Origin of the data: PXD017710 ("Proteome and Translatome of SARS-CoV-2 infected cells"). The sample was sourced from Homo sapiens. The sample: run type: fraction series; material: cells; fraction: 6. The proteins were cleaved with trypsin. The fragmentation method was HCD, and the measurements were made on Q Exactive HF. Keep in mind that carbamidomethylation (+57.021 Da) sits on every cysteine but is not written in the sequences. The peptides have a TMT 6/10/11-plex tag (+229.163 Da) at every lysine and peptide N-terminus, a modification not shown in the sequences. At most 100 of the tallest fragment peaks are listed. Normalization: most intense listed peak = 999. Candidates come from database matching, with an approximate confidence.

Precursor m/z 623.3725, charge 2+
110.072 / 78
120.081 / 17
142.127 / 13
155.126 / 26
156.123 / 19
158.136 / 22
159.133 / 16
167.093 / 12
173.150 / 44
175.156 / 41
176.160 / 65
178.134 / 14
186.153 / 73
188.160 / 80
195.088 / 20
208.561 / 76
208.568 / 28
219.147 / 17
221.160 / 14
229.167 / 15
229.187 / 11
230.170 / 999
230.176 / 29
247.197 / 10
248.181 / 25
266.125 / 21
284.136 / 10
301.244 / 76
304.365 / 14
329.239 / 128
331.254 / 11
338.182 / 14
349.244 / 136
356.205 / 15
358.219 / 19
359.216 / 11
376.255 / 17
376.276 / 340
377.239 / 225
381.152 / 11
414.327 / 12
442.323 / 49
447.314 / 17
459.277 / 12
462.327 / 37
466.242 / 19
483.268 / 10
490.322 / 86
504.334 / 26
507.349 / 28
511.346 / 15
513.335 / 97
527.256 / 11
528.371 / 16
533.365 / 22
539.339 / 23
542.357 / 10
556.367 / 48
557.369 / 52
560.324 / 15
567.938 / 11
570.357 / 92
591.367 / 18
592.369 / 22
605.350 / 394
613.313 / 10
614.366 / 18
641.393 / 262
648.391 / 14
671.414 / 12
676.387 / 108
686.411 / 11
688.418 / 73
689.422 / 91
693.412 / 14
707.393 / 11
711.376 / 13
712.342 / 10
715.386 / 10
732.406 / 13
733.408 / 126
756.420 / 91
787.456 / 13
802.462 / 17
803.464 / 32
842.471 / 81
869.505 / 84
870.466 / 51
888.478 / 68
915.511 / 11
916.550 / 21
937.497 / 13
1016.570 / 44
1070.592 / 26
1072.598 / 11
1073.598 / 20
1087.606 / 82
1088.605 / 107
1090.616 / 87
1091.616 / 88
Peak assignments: Imm-H at 110.072, Imm-F at 120.081, cleaved tag at 230.170, internal AGH at 266.125, a1+ at 349.244, y1+ at 376.276, b1+ at 377.239, internal DAGH at 381.152, a2+ at 462.327, b2+ at 490.322, y2+ at 513.335, y3+ at 570.357, b3+ at 605.350, precursor-H2O++ at 614.366, y4+ at 641.393, a4+ at 648.391, b4+ at 676.387, b5+ at 733.408, y5+ at 756.420, a6+ at 842.471, y6+ at 869.505, b6+ at 870.466
Assignment: FLDAGHK - 99%
Modified residues: only the fixed ones
Calculated monoisotopic mass: 1244.7283 Da
Mass error: +1.7 ppm
Backbone bonds with an ion: 6 of 6
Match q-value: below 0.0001
From protein: Protein disulfide-isomerase A3 (PDIA3, P30101)
Protein's organism: Homo sapiens
Likely co-fragmented peptide: VLNPSGAK (2+), giving b2+ at 442.323, y2+ at 447.314, y3+ at 504.334, b3+ at 556.367, y4+ at 591.367, y5+ at 688.418, y6+ at 802.462